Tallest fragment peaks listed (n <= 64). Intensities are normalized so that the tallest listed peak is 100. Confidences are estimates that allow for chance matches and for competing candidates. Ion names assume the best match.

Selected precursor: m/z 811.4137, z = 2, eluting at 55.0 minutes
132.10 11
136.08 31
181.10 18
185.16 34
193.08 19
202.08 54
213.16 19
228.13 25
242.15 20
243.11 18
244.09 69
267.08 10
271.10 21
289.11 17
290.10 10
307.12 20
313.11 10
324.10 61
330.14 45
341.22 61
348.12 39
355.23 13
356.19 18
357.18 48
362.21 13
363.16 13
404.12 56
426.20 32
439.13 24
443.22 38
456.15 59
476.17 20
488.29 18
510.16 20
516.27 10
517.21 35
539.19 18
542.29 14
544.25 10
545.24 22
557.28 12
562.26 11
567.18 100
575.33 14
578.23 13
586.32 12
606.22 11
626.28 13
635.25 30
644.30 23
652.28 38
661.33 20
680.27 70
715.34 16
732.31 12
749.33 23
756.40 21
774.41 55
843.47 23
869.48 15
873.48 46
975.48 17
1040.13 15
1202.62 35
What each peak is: 341.22: b3; 774.41: b7; 873.48: b8; 330.14: int SNQ; 443.22: int SNQI; 1202.62: b11; 185.16: a2; 644.30: y6-H2O; 749.33: y7; 756.40: b7-H2O; 307.12: y3; 193.08: y2; 213.16: b2; 488.29: b4; 356.19: int NQI; 289.11: y3-H2O; 575.33: b5; 363.16: int QFS; 732.31: y7-NH3; 290.10: y3-NH3
Sequences that fit:
* LVQFSQAVSNQINSS, probability 0.99
Chemical formula: C69H112N20O25
Theoretical neutral mass: 1620.8107 Da
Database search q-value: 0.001
Protein: Sodium-dependent phosphate transporter 1 (SLC20A1, Q8WUM9)
Position in protein: 359-373
Protein's organism: Homo sapiens
Observed mass: 1620.813 Da
Stretches of unproven order: L1-V2, Q6-A7, S9-Q11

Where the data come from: Organism(s): Homo sapiens. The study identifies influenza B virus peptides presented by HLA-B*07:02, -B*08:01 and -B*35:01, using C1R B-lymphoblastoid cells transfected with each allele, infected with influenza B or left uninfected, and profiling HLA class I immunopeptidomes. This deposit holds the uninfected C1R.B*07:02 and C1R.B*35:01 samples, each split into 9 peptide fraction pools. Experimental condition: strain: C1R.B*07:02; material: B-lymphoblastoid cells; genotype: transfected with HLA-B*07:02; treatment: uninfected; extract: HLA class I peptides immunopurified with W6/32 antibody; fraction: pool 7. Note that the peptides were measured with no protease digestion. Spectra from Q Exactive.